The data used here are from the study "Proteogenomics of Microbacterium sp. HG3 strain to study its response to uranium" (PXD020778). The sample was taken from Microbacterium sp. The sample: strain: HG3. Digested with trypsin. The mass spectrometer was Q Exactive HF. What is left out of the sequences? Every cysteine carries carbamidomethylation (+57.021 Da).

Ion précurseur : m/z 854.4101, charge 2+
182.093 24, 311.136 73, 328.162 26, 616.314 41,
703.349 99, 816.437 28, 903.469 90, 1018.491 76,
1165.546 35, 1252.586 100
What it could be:
* QAQQSFDSLSGGQQAR [0.99]
Intensity explained: 100%
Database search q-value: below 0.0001
Observed mass: 1706.806 Da
Order taken from the database: Q1-Q3, G11-R16
Interpreted peaks: 182.093 b2-H2O, 311.136 b3-NH3, 328.162 b3, 616.314 y6, 703.349 y7, 816.437 y8, 903.469 y9, 1018.491 y10, 1165.546 y11, 1252.586 y12